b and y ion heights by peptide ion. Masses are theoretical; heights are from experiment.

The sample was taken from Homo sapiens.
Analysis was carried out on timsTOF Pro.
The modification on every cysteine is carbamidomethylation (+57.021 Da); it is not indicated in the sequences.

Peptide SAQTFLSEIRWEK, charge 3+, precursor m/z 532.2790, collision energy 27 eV
- 754.3988 (100) <y12^2>
- 366.2136 (94) <y5^2>
- 604.3271 (90) <y9^2>
- 474.2509 (89) <y7^2>
- 530.7929 (77) <y8^2>
- 947.4945 (65) <y7>
- 1207.6470 (65) <y9>
- 654.8510 (64) <y10^2>
- 276.1554 (55) <y2>
- 1060.5786 (52) <y8>
- 718.8802 (51) <y11^2>
- 618.3358 (47) <y4>
- 462.2347 (39) <y3>
- 660.3408 (36) <b11^2>
- 731.4199 (34) <y5>
- 860.4625 (28) <y6>

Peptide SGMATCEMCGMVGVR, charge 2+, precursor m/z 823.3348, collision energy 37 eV
- 608.2167 (100) <b6>
- 430.2773 (65) <y4>
- 448.1860 (64) <b5>
- 561.3177 (63) <y5>
- 276.1013 (60) <b3>
- 347.1384 (57) <b4>
- 331.2088 (53) <y3>
- 778.3698 (52) <y7>
- 618.3392 (51) <y6>
- 737.2593 (49) <b7>
- 1028.3304 (43) <b9>
- 1038.4529 (42) <y9>
- 909.4103 (33) <y8>
- 1299.5312 (33) <y11>
- 868.2997 (30) <b8>
- 1198.4835 (21) <y10>

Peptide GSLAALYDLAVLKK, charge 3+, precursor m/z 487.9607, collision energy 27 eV
- 275.2078 (100) <y2>
- 513.3031 (74) <b6>
- 487.3603 (73) <y4>
- 475.2895 (52) <y8^2>
- 949.5717 (51) <y8>
- 786.5084 (49) <y7>

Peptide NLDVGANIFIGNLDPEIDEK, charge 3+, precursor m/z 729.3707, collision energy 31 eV
- 730.3618 (100) <y6>
- 1072.5157 (90) <y9>
- 797.4152 (89) <b8>
- 944.4836 (82) <b9>
- 391.1823 (80) <y3>
- 684.3311 (80) <b7>
- 442.2296 (67) <b4>
- 1114.5891 (60) <b11>
- 343.1612 (57) <b3>
- 958.4728 (46) <y8>

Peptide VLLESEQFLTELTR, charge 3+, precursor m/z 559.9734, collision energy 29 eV
- 619.3409 (100) <y5>
- 310.1741 (92) <y5^2>
- 1007.5520 (87) <y8>
- 455.2864 (75) <b4>
- 671.3610 (70) <b6>
- 389.2507 (62) <y3>
- 732.4250 (61) <y6>
- 879.4935 (57) <y7>
- 799.4196 (45) <b7>
- 518.2933 (30) <y4>

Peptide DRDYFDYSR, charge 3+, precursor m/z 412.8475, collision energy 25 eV
- 540.2413 (100) <y4>
- 387.1623 (83) <b3>
- 561.2542 (78) <y8^2>
- 262.1510 (72) <y2>
- 272.1353 (71) <b2>
- 550.2256 (65) <b4>
- 697.2940 (56) <b5>
- 425.2143 (36) <y3>
- 812.3210 (36) <b6>
- 687.3097 (33) <y5>

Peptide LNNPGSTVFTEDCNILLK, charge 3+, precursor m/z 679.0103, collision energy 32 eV
- 373.2809 (100) <y3>
- 342.1772 (63) <b3>
- 600.4079 (52) <y5>
- 260.1969 (50) <y2>
- 684.3311 (48) <b7>
- 760.4386 (47) <y6>
- 783.3995 (47) <b8>
- 1252.6241 (46) <y10>
- 438.2364 (44) <y7^2>
- 1004.5081 (42) <y8>
- 496.2514 (27) <b5>
- 875.4655 (26) <y7>
- 1105.5558 (17) <y9>

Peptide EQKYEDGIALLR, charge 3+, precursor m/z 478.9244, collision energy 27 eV
- 472.3242 (100) <y4>
- 288.2030 (52) <y2>
- 401.2871 (41) <y3>
- 642.4297 (41) <y6>
- 585.4083 (39) <y5>
- 678.3093 (37) <b5>
- 339.6583 (32) <b5^2>
- 386.2034 (32) <b3>
- 886.4993 (29) <y8>
- 850.3577 (23) <b7>
- 757.4567 (4) <y7>

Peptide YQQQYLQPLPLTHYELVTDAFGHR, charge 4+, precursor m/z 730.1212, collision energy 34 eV
- 878.4443 (100) <y15^2>
- 420.1878 (75) <b3>
- 516.2678 (70) <y4>
- 548.2463 (56) <b4>
- 773.3759 (45) <y13^2>
- 292.1292 (42) <b2>
- 722.8521 (41) <y12^2>
- 294.1561 (38) <y5^2>
- 934.9863 (38) <y16^2>
- 983.5127 (33) <y17^2>
- 711.3097 (32) <b5>
- 803.3795 (32) <y7>
- 824.3937 (28) <b6>
- 1047.5420 (25) <y18^2>
- 369.1993 (25) <y3>
- 702.3318 (25) <y6>
- 952.4523 (25) <b7>
- 1049.5051 (24) <b8>
- 587.3049 (23) <y5>
- 1307.6378 (21) <y11>
- 1015.5320 (21) <y9>
- 829.9179 (21) <y14^2>
- 902.4479 (20) <y8>
- 1144.5746 (10) <y10>